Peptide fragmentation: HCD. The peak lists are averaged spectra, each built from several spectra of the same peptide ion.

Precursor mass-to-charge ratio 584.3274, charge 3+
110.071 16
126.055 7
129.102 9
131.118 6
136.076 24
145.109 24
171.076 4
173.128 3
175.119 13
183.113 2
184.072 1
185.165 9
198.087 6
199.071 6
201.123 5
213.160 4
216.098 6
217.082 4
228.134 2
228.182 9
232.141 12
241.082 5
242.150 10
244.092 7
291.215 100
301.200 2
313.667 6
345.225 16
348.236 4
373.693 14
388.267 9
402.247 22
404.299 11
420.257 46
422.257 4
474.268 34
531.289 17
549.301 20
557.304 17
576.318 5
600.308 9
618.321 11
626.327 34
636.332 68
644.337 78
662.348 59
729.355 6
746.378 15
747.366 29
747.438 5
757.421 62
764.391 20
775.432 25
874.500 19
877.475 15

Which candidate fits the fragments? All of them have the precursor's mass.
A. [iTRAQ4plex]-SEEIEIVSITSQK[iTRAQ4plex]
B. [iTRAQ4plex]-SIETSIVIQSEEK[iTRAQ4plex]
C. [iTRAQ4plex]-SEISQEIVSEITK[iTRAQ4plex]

(B)
Matched b and y ion counts: 2 for A, 12 for B and 3 for C.

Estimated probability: 99%
Annotated peaks: y1 at 291.22; y2 at 420.26; y3 at 549.30; y4 at 636.33; y5 at 764.39; y6 at 877.48; b1 at 232.14; b2 at 345.23; b3 at 474.27; b5 at 662.35; b6 at 775.43; b7 at 874.50; y2-18 at 402.25; y3-18 at 531.29; y4-18 at 618.32; y5-18 at 746.38; y5-17 at 747.37; y5-18(2+) at 373.69; b4-18 at 557.30; b5-18 at 644.34; b6-18 at 757.42; a6 at 747.44; SI-28 internal at 173.13; SI-18 internal at 183.11; IV-28 internal at 185.17; QS-18 internal at 198.09; SE-18 internal at 199.07; SI internal at 201.12; IV internal at 213.16; QS internal at 216.10; SE internal at 217.08; IQ internal at 242.15; tag ion at 145.11